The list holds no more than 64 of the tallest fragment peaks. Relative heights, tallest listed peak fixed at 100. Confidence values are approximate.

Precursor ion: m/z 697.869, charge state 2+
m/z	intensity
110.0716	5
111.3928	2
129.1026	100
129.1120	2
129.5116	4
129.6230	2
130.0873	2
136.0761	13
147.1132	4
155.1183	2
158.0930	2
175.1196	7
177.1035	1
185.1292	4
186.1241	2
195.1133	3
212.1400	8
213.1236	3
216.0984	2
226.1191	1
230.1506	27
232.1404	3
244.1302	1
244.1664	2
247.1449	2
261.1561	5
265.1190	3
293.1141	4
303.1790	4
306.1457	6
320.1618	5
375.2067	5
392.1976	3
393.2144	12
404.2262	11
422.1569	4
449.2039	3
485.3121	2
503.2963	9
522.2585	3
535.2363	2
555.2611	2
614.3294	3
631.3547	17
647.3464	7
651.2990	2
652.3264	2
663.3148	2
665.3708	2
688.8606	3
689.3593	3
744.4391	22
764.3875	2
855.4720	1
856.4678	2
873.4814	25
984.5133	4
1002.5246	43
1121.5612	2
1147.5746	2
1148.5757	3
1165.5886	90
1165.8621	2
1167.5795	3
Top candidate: TKYEELQVTAGR
Posterior probability: 99%
Theoretical neutral mass: 1393.7201 Da
Bonds covered: 11 of 11
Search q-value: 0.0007
Peptide ends: one end was not made by the enzyme
Order not shown by the fragments: none
What each peak is: 175.12 y1, 232.14 y2, 303.18 y3, 404.23 y4, 503.30 y5, 631.35 y6, 744.44 y7, 873.48 y8, 1002.52 y9, 1165.59 y10, 647.35 y11(2+), 230.15 b2, 393.21 b3, 522.26 b4, 651.30 b5, 764.39 b6, 158.09 y1-17, 614.33 y6-17, 855.47 y8-18, 984.51 y9-18, 1147.57 y10-18, 212.14 b2-18, 213.12 b2-17, 375.21 b3-18, 688.86 precursor-18(2+), 689.36 precursor-17(2+), 265.12 YE-28 internal, 293.11 YE internal, 422.16 YEE internal, 136.08 imm Y, 856.47 y8-18 13C, 1148.58 y10-18 13C

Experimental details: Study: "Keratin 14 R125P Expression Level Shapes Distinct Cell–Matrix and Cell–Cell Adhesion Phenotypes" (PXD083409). The sample originates from Homo sapiens. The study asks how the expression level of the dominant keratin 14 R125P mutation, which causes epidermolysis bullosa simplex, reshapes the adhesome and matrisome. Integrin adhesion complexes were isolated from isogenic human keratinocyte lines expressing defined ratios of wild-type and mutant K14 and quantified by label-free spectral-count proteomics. Sample details: material: integrin adhesion complexes from keratinocytes; time: 72 h culture; extract: DTBP-crosslinked integrin adhesion complex isolation, in-gel trypsin digestion. Cleavage enzyme: trypsin. Instrument for these spectra: Q Exactive HF.